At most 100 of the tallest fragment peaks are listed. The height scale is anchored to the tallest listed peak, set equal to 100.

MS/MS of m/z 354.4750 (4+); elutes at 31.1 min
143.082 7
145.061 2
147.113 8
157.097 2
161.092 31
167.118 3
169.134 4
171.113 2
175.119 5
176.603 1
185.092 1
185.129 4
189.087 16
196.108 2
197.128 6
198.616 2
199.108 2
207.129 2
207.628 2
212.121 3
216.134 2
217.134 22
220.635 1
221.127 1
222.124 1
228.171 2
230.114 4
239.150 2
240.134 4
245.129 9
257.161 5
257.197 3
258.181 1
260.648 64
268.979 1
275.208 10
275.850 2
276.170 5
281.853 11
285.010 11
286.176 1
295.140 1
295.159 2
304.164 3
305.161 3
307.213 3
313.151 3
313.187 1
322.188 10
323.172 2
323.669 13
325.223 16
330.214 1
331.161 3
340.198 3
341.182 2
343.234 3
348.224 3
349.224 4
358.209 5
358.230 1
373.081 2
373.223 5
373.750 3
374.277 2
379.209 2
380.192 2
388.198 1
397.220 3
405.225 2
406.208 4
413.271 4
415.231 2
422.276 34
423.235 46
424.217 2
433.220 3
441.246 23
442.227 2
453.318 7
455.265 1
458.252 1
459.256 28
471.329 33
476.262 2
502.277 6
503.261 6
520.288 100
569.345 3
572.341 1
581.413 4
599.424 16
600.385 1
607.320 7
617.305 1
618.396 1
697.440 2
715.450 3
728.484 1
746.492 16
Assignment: KQTTLPFKPVKK [secure, 99%]
Mods: none; Chemical formula: C67H115N17O16; Calculated mass: 1413.8708 Da; Backbone bonds with an ion: 10 of 11; Source protein: DNA topoisomerase 2-alpha (Top2a, Q01320); Organism: Mus musculus; Observed mass: 1413.871 Da
Peak assignments: 422.276 y7++; 471.329 y4; 459.256 b4; 441.246 b4-H2O; 325.223 internal KPV; 746.492 y6; 599.424 y5; 281.853 y7+++; 275.208 y2; 147.113 y1; 453.318 y4-H2O; 257.161 b2; 358.209 b3; 373.223 internal PFK; 240.134 b2-NH3; 257.197 y2-H2O; 340.198 b3-H2O; 373.750 y6++; 331.161 internal QTT; 569.345 internal PFKPV; 313.151 internal QTT-H2O; 239.150 b2-H2O; 341.182 b3-NH3; 374.277 y3; 442.227 b4-NH3; 697.440 internal PFKPVK; 330.214 a3; 221.127 b4-H2O++; 572.341 b5; 258.181 y2-NH3

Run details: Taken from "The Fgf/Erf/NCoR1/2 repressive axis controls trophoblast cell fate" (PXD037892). Species sampled: Mus musculus. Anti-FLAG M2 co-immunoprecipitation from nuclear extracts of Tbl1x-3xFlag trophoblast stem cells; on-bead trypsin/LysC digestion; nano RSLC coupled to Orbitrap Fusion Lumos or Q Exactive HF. The sample: strain: TSGFP trophoblast stem cell line; material: trophoblast stem cells; genotype: Tbl1x-3xFlag overexpression; treatment: PD0325901; dose: 3 µM; extract: anti-FLAG co-immunoprecipitation of nuclear extract, on-bead digest; method: Orbitrap Fusion Lumos. Proteolysis was carried out with trypsin. Fragmentation technique: HCD.